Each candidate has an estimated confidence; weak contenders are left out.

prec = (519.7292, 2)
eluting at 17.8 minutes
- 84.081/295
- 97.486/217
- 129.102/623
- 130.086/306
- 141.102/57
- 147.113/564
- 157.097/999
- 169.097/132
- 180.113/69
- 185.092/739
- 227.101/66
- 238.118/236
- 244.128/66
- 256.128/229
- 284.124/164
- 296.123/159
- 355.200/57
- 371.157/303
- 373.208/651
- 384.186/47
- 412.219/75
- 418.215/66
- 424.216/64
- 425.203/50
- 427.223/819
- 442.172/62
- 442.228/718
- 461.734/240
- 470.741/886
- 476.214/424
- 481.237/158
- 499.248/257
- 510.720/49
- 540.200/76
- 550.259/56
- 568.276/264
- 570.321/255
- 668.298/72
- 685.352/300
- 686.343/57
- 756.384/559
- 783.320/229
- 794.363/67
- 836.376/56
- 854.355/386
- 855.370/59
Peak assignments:
- y1, 147.113
- y3, 373.208
- y4, 540.200
- y5, 668.298
- y6, 783.320
- y7, 854.355
- y8++, 476.214
- b2, 185.092
- b3, 256.128
- b4, 371.157
- b5, 499.248
- y1-H2O, 129.102
- y1-NH3, 130.086
- y3-H2O, 355.200
- y4-H3PO4, 442.228
- y5-H3PO4, 570.321
- y6-H3PO4, 685.352
- y7-H3PO4, 756.384
- y8-H3PO4++, 427.223
- b3-H2O, 238.118
- b5-H2O, 481.237
- b6-H3PO4, 568.276
- b8-H3PO4, 794.363
- a2, 157.097
- parent-H3PO4++, 470.741
- parent-H2O++, 510.720
- int(PA-CO), 141.102
- int(PA), 169.097
- int(PE), 227.101
- int(DK), 244.128
- int(PAD), 284.124
- int(PADK), 412.219
- immonium K-NH3, 84.081
Peptide call: SPADKS(ph)PEK
Confidence: 99%
Modifications: phosphorylation on S6; Chemical formula: C40H68N11O19P; Monoisotopic mass: 1037.4431 Da; Intensity explained: 90%; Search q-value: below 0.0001; Residues whose order the peaks leave open: P7-E8

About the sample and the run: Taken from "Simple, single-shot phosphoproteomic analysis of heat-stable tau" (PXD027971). Species listed for the study: Macaca mulatta and Rattus norvegicus. Cleavage enzyme: trypsin. The spectra were recorded on Q Exactive.